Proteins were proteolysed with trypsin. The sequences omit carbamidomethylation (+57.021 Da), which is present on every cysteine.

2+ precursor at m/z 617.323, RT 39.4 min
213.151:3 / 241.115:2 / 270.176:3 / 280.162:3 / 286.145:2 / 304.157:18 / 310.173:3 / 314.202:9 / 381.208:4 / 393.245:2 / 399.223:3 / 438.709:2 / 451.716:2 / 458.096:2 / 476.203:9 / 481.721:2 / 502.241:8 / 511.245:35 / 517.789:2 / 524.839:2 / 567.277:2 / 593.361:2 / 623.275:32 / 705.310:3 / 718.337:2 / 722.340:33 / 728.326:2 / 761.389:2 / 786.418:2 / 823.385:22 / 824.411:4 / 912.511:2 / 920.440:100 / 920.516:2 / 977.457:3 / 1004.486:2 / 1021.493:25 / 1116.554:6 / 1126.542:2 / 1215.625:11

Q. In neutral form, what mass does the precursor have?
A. Applying (m/z − 1.00728) × 2 yields 1232.631 Da.

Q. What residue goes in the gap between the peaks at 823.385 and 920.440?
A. Measured gap 97.055 versus residue mass 97.053: a match to proline (P).

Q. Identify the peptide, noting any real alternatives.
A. VITPTVFGDER (confidence 99%)

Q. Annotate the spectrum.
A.
| m/z | ion |
|---|---|
| 304.157 | y2 |
| 476.203 | y4 |
| 623.275 | y5 |
| 722.340 | y6 |
| 823.385 | y7 |
| 920.440 | y8 |
| 1021.493 | y9 |
| 511.245 | y9++ |
| 314.202 | b3 |
| 286.145 | y2-H2O |
| 705.310 | y6-NH3 |
| 451.716 | y8-H2O++ |
| 502.241 | y9-H2O++ |
| 1116.554 | y10-H2O |
| 393.245 | b4-H2O |
| 593.361 | b6-H2O |

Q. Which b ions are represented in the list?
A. b3.

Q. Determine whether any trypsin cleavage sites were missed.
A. Count: 0.

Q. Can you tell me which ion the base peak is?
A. What appears at m/z 920.440 is y8, namely the last 8 residues (PTVFGDER), charge 1+.

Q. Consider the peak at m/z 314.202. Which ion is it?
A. mz=314.202; ion=b3; description=the first 3 residues (VIT), charge 1+